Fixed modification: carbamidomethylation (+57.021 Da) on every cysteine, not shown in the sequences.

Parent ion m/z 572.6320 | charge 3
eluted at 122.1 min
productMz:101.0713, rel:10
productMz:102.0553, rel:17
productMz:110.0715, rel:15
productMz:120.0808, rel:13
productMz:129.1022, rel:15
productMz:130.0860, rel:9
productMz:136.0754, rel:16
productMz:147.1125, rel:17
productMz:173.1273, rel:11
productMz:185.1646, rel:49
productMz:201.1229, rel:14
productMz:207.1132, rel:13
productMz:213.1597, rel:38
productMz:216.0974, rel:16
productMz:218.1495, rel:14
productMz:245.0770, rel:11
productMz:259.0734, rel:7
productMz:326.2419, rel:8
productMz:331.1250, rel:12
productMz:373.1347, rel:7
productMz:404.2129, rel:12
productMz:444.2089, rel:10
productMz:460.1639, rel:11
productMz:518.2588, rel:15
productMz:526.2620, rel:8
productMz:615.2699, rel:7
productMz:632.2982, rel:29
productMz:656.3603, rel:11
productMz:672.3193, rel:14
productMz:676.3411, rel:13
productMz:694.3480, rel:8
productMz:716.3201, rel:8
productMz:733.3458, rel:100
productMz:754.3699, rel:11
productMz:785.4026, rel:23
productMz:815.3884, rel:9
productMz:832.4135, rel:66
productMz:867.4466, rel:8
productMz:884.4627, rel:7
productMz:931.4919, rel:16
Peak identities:
ion	m/z
y1	147.1125
y2	218.1495
y4	404.2129
y5	518.2588
y6	632.2982
y7	733.3458
y8	832.4135
b2	213.1597
b3	326.2419
b6	656.3603
b7	785.4026
b8	884.4627
y1-H2O	129.1022
y1-NH3	130.0860
y2-NH3	201.1229
y6-NH3	615.2699
y7-NH3	716.3201
y8-NH3	815.3884
b8-NH3	867.4466
a2	185.1646
internal SQ	216.0974
internal DE	245.0770
internal SQD	331.1250
internal QDE	373.1347
internal ISQD	444.2089
internal SQDE	460.1639
imm. Q	101.0713
imm. E	102.0553
Matches:
1) IVISQDEVVTNNGEAK: 99%
Chemical formula: C72H122N20O28; Error: +0.2 ppm; Intensity explained: 79%; Bond coverage: 11 of 15; Protein match: Mucin-6 (MUC6, Q6W4X9); Taxon: Homo sapiens; Stretches of unproven order: I1-V2, S4-D6, G13-E14

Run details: The sample under study is from Homo sapiens. Method development study of an online two-dimensional reverse phase/reverse phase LC-MS/MS platform with a non-contiguous fractionating and concatenating (NCFC) device, compared with conventional contiguous 2D-RP/RPLC. A 20 ug human peptide digest was separated into 10 online fractions, run in triplicate with concatenation and once without. Experimental condition: fraction: 02. Digested with trypsin. Fragmentation | HCD.